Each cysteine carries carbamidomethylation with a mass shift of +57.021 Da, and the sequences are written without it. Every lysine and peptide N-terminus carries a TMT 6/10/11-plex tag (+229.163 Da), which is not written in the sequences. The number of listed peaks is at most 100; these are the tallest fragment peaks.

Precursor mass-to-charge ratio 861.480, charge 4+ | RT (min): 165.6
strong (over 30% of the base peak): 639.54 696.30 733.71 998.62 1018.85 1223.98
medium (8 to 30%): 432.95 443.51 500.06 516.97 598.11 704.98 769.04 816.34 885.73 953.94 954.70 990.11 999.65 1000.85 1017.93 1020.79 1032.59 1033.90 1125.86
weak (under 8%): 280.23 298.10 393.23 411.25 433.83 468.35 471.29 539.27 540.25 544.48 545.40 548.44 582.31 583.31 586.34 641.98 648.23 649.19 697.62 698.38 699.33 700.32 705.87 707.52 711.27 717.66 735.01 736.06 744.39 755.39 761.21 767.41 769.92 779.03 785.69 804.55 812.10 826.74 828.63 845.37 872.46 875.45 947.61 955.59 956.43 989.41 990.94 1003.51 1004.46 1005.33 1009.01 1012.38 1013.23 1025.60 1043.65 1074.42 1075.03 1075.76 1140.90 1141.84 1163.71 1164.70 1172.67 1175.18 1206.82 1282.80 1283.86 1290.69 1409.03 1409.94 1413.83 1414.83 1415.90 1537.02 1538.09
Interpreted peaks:
| m/z | ion |
|---|---|
| 471.29 | y4 |
| 639.54 | y6 |
| 432.95 | y8(2+) |
| 468.35 | y9(2+) |
| 1032.59 | y10 |
| 516.97 | y10(2+) |
| 1163.71 | y11 |
| 953.94 | y17(2+) |
| 1017.93 | y19(2+) |
| 586.34 | b4 |
| 828.63 | b6 |
| 885.73 | b7 |
| 443.51 | b7(2+) |
| 998.62 | b8 |
| 500.06 | b8(2+) |
| 598.11 | b10(2+) |
| 1409.03 | b12 |
| 704.98 | b12(2+) |
| 733.71 | b13(2+) |
| 769.04 | b14(2+) |
| 1140.90 | b20(2+) |
| 999.65 | b8 M+1 |
| 1164.70 | y11 M+1 |
| 1409.94 | b12 M+1 |
Sequence: ATALIEGLPVTLGAPIYIQEMPAPQPAPQAR 0.99
Elemental formula: C154[13C]4H257N38[15N]O44S | Intensity explained: 38% | Cleavages seen: 14 of 30 | From protein: DUF541 domain-containing protein (PAPYR_2589, A0ABQ8UTR7) | Protein positions: 166-196 | Observed mass: 3441.891 Da | Residues whose order the peaks leave open: A1-L4, I5-E6, P9-V10, T11-L12, P15-E20, P24-Q25, P26-A27, P28-R31

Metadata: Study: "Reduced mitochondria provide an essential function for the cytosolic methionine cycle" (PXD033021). Species sampled: Paratrimastix pyriformis. Sample details: material: cells; tmt channels: differential centrifugation subcellular fractions (LOPIT). The peptides result from digestion with trypsin. Spectra from Orbitrap Fusion, fragmentation method CID. MS2 resolution: low (0.5 m/z tolerance).